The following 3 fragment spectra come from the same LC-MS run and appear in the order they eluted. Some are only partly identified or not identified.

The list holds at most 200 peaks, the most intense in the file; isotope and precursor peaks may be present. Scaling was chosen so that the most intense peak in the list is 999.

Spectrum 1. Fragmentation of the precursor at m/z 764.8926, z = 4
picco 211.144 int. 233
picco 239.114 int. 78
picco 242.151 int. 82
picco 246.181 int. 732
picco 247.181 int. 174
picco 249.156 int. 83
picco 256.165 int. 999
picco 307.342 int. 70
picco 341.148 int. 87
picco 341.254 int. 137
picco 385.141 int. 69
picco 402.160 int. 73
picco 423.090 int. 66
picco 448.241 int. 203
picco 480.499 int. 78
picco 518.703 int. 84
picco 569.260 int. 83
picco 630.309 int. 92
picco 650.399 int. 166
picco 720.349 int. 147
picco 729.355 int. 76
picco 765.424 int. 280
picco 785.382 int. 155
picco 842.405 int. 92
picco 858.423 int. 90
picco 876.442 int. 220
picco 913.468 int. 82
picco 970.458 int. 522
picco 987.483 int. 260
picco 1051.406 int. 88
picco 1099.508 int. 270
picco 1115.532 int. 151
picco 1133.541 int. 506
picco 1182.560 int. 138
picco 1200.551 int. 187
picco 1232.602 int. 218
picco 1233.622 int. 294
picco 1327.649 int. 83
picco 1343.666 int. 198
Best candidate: LAALGADIERVNDETKQVEQTQQASDVK 60% or anything else 40%
Labelled peaks: {"242.15": "int ALG", "246.18": "y2", "247.18": "y2 iso1", "256.17": "b3", "402.16": "int QASD", "448.24": "y4", "630.31": "y6-NH3", "858.42": "y8-H2O", "876.44": "y8", "987.48": "y9-NH3", "1115.53": "y10-H2O", "1133.54": "y10", "1232.60": "y11"}

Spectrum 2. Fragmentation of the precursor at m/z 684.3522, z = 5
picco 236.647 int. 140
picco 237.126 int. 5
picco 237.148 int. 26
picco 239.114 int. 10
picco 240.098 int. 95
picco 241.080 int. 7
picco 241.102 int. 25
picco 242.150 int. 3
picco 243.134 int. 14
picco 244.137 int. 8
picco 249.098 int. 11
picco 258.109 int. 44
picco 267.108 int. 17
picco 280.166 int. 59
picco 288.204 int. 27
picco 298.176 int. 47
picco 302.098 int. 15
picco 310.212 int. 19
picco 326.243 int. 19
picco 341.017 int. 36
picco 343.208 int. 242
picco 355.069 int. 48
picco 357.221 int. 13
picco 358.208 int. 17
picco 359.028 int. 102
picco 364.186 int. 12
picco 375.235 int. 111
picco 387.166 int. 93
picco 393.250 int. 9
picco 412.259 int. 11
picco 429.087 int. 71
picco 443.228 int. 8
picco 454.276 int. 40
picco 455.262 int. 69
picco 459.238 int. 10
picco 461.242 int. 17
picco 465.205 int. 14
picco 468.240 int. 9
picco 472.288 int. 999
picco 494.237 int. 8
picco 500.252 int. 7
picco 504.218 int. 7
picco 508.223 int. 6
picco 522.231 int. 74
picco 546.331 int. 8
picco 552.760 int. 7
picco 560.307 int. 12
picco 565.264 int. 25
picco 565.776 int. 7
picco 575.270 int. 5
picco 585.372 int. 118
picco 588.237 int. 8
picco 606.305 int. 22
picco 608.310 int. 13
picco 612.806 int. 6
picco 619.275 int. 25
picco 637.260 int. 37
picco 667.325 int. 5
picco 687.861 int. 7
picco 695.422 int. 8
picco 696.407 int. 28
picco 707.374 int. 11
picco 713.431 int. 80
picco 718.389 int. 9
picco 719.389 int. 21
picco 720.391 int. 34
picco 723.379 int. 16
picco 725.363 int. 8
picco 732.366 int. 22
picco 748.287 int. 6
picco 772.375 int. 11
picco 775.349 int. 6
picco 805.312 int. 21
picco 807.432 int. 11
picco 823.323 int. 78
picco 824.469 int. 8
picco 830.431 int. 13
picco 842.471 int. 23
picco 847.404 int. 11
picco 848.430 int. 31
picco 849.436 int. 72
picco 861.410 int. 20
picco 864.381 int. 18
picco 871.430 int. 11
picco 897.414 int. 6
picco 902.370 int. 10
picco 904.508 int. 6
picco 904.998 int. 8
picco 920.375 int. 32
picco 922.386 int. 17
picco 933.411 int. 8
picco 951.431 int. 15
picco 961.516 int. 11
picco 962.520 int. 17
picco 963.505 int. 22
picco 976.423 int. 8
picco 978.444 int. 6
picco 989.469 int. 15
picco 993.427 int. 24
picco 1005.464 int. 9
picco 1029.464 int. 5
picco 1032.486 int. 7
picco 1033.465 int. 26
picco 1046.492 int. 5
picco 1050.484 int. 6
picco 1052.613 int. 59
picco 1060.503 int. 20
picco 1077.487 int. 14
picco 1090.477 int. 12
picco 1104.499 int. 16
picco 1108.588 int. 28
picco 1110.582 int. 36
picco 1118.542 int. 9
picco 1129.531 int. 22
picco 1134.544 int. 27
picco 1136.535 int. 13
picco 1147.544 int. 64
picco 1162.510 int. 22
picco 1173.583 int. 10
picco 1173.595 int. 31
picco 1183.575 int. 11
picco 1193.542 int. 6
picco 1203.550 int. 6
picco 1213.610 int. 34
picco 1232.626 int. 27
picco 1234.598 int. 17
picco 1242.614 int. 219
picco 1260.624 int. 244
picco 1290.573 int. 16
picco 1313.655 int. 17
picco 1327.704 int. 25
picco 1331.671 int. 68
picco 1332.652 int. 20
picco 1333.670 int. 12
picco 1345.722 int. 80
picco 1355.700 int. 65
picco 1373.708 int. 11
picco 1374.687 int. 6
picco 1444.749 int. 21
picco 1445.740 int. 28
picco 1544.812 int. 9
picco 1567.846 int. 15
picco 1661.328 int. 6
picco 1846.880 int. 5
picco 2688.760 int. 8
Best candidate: LPVTYVFTHDSIAVGEDGPTHEPIEQLPSLR 90%
PTMs: none
Precursor error: -0.2 ppm
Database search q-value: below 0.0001
Protein's organism: Priestia megaterium
Residues whose order the peaks leave open: L1-V3, T4-D10, V14-E22, P23-I24, L30-R31
Labelled peaks: {"236.65": "y4^2", "237.15": "y4^2 iso1", "239.11": "int TH", "240.10": "int EQ-H2O", "241.10": "int EQ-H2O iso1", "242.15": "int QL", "243.13": "int IE", "249.10": "int HE-H2O", "258.11": "int EQ", "267.11": "int HE", "280.17": "int PVT-H2O", "288.20": "y2", "298.18": "int PVT", "302.10": "int GED", "310.21": "b3", "357.22": "y6^2", "358.21": "y3-NH3", "364.19": "int VTY", "375.24": "y3", "393.25": "b4-H2O", "454.28": "y4-H2O", "455.26": "y4-NH3", "461.24": "int PVTY", "472.29": "y4", "560.31": "int PVTYV", "585.37": "y5", "695.42": "y6-H2O", "696.41": "y6-NH3", "707.37": "int PVTYVF", "713.43": "y6", "824.47": "y7-H2O", "842.47": "y7", "1052.61": "y9", "1173.60": "b10", "1183.58": "b22^2", "1232.63": "a11", "1242.61": "b11-H2O", "1260.62": "b11", "1345.72": "a12", "1355.70": "b12-H2O", "1373.71": "b12", "1444.75": "b13", "1445.74": "b13 iso1"}

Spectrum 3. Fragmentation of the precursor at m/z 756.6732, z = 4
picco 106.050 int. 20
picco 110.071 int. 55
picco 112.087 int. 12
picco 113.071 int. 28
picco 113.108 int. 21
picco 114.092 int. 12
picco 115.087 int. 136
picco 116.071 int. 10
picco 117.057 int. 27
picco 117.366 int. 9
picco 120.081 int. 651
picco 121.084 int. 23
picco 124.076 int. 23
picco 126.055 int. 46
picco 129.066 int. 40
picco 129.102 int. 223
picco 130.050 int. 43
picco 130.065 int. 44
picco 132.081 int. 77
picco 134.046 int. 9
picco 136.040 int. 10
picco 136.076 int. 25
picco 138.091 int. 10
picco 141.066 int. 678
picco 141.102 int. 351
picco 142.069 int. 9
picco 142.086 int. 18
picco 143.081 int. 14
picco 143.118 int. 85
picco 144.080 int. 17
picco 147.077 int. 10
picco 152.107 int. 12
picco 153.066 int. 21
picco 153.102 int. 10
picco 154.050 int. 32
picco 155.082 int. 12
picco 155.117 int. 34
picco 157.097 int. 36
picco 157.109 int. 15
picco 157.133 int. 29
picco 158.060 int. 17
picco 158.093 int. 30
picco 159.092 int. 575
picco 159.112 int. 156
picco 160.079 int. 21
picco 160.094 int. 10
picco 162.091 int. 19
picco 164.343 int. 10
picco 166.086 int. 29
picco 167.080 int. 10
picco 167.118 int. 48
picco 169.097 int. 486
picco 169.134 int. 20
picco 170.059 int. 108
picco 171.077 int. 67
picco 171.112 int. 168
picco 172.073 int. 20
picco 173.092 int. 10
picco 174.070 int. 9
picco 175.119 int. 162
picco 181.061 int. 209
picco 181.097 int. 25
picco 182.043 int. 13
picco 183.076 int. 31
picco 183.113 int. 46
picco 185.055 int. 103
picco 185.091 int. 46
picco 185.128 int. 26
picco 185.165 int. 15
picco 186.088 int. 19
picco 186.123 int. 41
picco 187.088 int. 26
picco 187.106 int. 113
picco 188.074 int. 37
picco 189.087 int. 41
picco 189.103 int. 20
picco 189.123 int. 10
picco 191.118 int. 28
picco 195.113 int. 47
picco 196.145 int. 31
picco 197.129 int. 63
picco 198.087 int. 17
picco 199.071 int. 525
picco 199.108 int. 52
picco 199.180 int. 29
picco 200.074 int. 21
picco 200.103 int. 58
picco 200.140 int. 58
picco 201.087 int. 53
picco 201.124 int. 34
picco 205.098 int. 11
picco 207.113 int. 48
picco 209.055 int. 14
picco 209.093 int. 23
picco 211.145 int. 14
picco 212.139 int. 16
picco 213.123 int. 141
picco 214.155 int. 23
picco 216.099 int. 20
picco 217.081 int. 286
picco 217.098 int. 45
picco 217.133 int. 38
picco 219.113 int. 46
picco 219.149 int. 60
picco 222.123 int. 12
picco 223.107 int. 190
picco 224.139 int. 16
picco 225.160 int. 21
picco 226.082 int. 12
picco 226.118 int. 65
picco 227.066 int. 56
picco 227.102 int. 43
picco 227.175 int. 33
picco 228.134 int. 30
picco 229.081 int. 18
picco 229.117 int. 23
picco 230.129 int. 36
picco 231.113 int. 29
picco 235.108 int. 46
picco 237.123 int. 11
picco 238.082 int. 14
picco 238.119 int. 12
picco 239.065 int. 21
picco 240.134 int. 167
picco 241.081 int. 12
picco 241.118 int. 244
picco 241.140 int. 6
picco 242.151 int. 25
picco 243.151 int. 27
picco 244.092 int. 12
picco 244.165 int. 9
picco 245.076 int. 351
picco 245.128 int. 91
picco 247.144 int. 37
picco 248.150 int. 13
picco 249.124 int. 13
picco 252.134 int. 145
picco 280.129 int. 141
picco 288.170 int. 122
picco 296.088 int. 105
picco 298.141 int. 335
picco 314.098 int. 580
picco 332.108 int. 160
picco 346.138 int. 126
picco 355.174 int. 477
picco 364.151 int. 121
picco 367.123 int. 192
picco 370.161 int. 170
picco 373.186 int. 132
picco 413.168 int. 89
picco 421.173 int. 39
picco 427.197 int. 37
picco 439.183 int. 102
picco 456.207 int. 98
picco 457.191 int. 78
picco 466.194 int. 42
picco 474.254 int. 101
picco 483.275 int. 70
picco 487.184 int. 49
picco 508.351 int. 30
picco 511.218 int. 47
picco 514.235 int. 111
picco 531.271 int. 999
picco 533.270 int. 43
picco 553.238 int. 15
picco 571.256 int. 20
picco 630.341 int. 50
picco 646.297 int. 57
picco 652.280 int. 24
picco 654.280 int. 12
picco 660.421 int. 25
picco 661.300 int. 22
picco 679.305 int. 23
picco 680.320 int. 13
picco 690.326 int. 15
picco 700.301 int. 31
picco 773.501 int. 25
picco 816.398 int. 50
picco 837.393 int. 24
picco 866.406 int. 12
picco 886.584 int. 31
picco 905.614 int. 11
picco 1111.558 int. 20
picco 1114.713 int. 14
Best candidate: unidentified

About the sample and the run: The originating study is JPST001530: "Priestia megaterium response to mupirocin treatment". The sample was taken from Priestia megaterium NBRC 15308 = ATCC 14581. Proteins were cut into peptides with trypsin. The peptides were measured on Q Exactive.